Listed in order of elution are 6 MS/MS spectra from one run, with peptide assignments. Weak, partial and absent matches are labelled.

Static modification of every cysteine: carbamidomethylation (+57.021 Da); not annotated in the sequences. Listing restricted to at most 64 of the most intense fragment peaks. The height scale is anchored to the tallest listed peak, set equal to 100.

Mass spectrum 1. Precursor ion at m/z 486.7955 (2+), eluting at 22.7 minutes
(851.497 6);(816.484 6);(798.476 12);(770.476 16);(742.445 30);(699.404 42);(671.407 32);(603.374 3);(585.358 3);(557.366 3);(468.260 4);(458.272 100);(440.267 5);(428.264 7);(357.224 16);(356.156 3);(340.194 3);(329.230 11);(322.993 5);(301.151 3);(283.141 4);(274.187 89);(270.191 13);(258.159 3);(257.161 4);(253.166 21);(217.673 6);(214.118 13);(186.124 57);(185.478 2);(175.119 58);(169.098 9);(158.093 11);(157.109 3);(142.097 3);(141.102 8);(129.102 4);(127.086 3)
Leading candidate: unknown

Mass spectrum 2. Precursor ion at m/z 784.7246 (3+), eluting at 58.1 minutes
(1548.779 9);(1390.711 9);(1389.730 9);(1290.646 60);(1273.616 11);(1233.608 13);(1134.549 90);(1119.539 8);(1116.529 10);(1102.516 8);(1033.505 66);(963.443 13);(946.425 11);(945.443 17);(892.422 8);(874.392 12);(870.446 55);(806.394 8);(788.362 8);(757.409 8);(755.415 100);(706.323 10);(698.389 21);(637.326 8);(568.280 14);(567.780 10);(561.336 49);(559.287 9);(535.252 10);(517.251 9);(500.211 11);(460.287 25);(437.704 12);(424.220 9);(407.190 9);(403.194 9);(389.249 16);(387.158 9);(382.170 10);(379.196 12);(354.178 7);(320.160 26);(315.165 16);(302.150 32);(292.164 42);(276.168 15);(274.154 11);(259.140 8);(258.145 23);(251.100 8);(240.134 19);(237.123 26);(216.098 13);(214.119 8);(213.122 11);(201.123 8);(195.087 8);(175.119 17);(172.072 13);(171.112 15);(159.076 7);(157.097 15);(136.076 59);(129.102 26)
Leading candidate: [Formyl]-KYSQGNVSAVGVTYDGHTALTR (good, 90%)
Fragment assignments: 175.119 -> y1 +R | 276.168 -> y2 +T | 389.249 -> y3 +L | 460.287 -> y4 +A | 561.336 -> y5 +T | 698.389 -> y6 +H | 755.415 -> y7 +G | 870.446 -> y8 +D | 1033.505 -> y9 +Y | 517.251 -> y9++ | 1134.549 -> y10 +T | 567.780 -> y10++ | 1233.608 -> y11 +V | 1290.646 -> y12 +G | 1389.730 -> y13 +V | 157.097 -> b1 +[Formyl]-K | 320.160 -> b2 +Y | 407.190 -> b3 +S | 535.252 -> b4 +Q | 706.323 -> b6 +GN | 403.194 -> b7++ +V | 892.422 -> b8 +S | 963.443 -> b9 +A | 1119.539 -> b11 +VG | 259.140 -> y2-NH3 | 1116.529 -> y10-H2O | 1273.616 -> y12-NH3 | 302.150 -> b2-H2O | 788.362 -> b7-NH3 | 874.392 -> b8-H2O | 437.704 -> b8-H2O++ | 945.443 -> b9-H2O | 946.425 -> b9-NH3 | 1102.516 -> b11-NH3 | 129.102 -> a1 | 292.164 -> a2 | 379.196 -> a3 | 159.076 -> internal-SA | 171.112 -> internal-AV | 172.072 -> internal-GN | 195.087 -> internal-GH | 201.123 -> internal-VT | 214.119 -> internal-NV | 216.098 -> internal-SQ | 240.134 -> internal-VSA-H2O | 251.100 -> internal-YS | 258.145 -> internal-VSA | 315.165 -> internal-SAVG | 136.076 -> immonium Y

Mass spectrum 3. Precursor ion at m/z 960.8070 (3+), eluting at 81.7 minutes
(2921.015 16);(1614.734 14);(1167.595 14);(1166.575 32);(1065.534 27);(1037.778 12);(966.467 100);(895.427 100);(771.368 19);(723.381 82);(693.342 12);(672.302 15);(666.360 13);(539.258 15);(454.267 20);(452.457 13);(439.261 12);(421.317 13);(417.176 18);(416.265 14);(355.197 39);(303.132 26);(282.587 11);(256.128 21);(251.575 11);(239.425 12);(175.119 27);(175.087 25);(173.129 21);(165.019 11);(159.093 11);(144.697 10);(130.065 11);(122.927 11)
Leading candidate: VDW[Oxidation]PSAVVEGGSSGSGLLTVAGDGSYQLR (tentative, 40%)
Fragment assignments: 175.119 -> y1 +R | 416.265 -> y3 +QL | 666.360 -> y5 +SY | 723.381 -> y6 +G | 895.427 -> y8 +GD | 966.467 -> y9 +A | 1065.534 -> y10 +V | 1166.575 -> y11 +T | 417.176 -> b3 +VDW[Oxidation] | 672.302 -> b6 +PSA | 771.368 -> b7 +V | 256.128 -> internal-PSA | 355.197 -> internal-PSAV | 454.267 -> internal-PSAVV | 159.093 -> immonium W

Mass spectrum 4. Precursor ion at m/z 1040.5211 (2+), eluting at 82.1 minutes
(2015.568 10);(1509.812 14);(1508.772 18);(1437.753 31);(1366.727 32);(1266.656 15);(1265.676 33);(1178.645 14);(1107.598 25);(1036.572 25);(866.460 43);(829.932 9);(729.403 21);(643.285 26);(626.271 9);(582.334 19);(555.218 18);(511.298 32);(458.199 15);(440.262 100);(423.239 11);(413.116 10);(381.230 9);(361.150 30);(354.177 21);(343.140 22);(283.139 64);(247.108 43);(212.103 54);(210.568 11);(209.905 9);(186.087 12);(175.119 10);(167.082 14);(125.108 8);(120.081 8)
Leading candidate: [Formyl]-FANPNAATSAAGIHFAAPPAR (good, 85%)
Fragment assignments: 175.119 -> y1 +R | 440.262 -> y4 +PPA | 511.298 -> y5 +A | 582.334 -> y6 +A | 729.403 -> y7 +F | 866.460 -> y8 +H | 1036.572 -> y10 +GI | 1107.598 -> y11 +A | 1178.645 -> y12 +A | 1265.676 -> y13 +S | 1366.727 -> y14 +T | 1437.753 -> y15 +A | 1508.772 -> y16 +A | 247.108 -> b2 +[Formyl]-FA | 361.150 -> b3 +N | 458.199 -> b4 +P | 643.285 -> b6 +NA | 423.239 -> y4-NH3 | 343.140 -> b3-H2O | 555.218 -> b5-NH3 | 186.087 -> internal-AN | 212.103 -> internal-NP | 283.139 -> internal-ANP | 354.177 -> internal-PNAA | 120.081 -> immonium F

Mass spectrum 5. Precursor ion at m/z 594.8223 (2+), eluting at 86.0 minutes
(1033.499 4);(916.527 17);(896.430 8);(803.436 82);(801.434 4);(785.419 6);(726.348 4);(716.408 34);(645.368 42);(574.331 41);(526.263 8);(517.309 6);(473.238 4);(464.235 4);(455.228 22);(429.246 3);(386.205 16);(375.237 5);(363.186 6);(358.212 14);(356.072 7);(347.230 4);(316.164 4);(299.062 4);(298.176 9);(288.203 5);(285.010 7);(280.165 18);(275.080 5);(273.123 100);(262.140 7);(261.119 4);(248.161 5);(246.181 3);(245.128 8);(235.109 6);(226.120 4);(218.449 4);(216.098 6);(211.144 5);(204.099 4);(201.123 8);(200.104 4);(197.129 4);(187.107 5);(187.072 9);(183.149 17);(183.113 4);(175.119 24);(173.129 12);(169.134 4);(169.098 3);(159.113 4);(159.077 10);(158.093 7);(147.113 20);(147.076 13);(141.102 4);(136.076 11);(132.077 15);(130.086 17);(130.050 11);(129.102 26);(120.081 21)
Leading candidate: [Formyl]-FPISAAGAASLR (good, 85%)
Fragment assignments: 175.119 -> y1 +R | 288.203 -> y2 +L | 375.237 -> y3 +S | 517.309 -> y5 +AA | 574.331 -> y6 +G | 645.368 -> y7 +A | 716.408 -> y8 +A | 803.436 -> y9 +S | 916.527 -> y10 +I | 273.123 -> b2 +[Formyl]-FP | 386.205 -> b3 +I | 473.238 -> b4 +S | 158.093 -> y1-NH3 | 429.246 -> y4-NH3 | 785.419 -> y9-H2O | 455.228 -> b4-H2O | 526.263 -> b5-H2O | 245.128 -> a2 | 358.212 -> a3 | 159.077 -> internal-SA | 173.129 -> internal-IS-CO | 183.113 -> internal-IS-H2O | 183.149 -> internal-PI-CO | 200.104 -> internal-AAG | 201.123 -> internal-IS | 211.144 -> internal-PI | 280.165 -> internal-PIS-H2O | 298.176 -> internal-PIS | 120.081 -> immonium F

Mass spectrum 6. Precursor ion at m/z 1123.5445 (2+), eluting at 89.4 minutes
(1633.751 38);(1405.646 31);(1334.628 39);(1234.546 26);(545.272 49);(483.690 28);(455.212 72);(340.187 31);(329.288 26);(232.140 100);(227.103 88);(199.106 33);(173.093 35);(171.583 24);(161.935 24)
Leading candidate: TATPEIDLATLEW[Dioxidation]IDTPDGR (speculative, 35%)
Fragment assignments: 232.140 -> y2 +GR | 545.272 -> y5 +TPD | 1334.628 -> y11 | 1405.646 -> y12 +A | 1633.751 -> y14 +DL | 173.093 -> b2 +TA | 199.106 -> internal-TP | 227.103 -> internal-PE | 340.187 -> internal-PEI | 455.212 -> internal-PEID

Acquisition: The protease used was trypsin. Mass spectrometer: Q Exactive HF.